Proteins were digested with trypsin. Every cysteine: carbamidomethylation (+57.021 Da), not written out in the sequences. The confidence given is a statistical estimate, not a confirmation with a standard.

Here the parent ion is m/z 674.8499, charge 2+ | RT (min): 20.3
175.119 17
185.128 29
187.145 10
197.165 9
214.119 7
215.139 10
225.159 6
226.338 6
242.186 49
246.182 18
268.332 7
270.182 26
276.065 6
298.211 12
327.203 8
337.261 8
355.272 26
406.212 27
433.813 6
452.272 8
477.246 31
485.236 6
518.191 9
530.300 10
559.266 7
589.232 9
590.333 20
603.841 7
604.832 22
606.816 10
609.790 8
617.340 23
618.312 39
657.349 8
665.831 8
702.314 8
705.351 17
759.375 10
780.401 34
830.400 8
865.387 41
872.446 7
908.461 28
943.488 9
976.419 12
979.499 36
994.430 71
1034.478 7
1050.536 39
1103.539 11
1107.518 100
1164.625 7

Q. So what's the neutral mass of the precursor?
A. 1347.685 Da. Working: subtract the proton mass 1.00728 from the m/z, then multiply by 2.

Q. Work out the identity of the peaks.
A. 1107.52 [y9], 994.43 [y8], 242.19 [b2], 865.39 [y7], 618.31 [y10 2+], 477.25 [y4], 185.13 [int. IA], 406.21 [y3], 355.27 [b3], 590.33 [y5], 246.18 [y2], 705.35 [y6], 976.42 [y8-H2O], 1103.54 [b9], 759.38 [b6], 943.49 [b8], 518.19 [int. IECD], 609.79 [y10-NH3 2+], 337.26 [b3-H2O], 872.45 [b7], 276.07 [int. CD], 225.16 [b2-NH3]

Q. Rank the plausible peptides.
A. LKIECDIACVK (99%)

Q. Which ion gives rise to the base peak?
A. What appears at m/z 1107.518 is y9, namely the last 9 residues (IECDIACVK), charge 1+.